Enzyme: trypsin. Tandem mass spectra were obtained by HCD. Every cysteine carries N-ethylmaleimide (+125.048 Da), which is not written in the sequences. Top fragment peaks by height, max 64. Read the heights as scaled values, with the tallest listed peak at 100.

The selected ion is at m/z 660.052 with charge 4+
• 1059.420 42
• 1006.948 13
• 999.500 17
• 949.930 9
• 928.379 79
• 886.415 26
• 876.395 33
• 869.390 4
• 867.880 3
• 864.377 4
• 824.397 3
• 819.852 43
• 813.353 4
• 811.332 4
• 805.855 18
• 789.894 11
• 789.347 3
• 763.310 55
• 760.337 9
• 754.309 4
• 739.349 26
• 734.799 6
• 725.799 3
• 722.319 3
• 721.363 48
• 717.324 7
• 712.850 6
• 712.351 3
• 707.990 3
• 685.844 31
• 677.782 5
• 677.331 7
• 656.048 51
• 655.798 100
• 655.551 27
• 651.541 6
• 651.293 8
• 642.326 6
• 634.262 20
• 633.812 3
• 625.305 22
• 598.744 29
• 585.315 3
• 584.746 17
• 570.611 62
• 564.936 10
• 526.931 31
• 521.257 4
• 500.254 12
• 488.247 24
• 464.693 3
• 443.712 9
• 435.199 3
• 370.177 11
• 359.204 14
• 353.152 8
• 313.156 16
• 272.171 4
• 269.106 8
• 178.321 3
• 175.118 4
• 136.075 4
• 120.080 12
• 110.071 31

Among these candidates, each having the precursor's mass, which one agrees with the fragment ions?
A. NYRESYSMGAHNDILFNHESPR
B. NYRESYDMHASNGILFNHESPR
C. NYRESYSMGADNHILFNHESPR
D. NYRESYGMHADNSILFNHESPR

(B)
Match counts for b and y ions: 21 for A, 34 for B, 21 for C and 21 for D.

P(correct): 99%
Fragment annotation:
immonium H	110.071
immonium F	120.080
immonium Y	136.075
y(1)	175.118
int(MH)	269.106
y(2)	272.171
y(5) 2+	313.156
y(3)	359.204
y(6) 2+	370.177
y(7)-NH3 2+	435.199
y(7) 2+	443.712
b(7) 2+	464.693
y(4)	488.247
y(8) 2+	500.254
y(14) 3+	526.931
y(15) 3+	570.611
b(9) 2+	598.744
y(5)	625.305
y(11)-NH3 2+	633.812
b(10) 2+	634.262
y(11) 2+	642.326
precursor-H2O 4+	655.551
precursor-NH3 4+	655.798
precursor-NH3 4+ iso1	656.048
y(12)-NH3 2+	677.331
b(11) 2+	677.782
y(12) 2+	685.844
y(13)-H2O 2+	712.351
y(13)-NH3 2+	712.850
b(18) 3+	717.324
y(13) 2+	721.363
y(6)-NH3	722.319
b(12)-H2O 2+	725.799
b(12) 2+	734.799
y(6)	739.349
b(13)-H2O 2+	754.309
b(19) 3+	760.337
b(13) 2+	763.310
b(20) 3+	789.347
y(14) 2+	789.894
b(14)-NH3 2+	811.332
b(6)	813.353
b(14) 2+	819.852
b(15)-NH3 2+	867.880
y(7)-NH3	869.390
b(15) 2+	876.395
y(7)	886.415
b(7)	928.379
b(16) 2+	949.930
y(8)	999.500
b(17) 2+	1006.948
b(8)	1059.420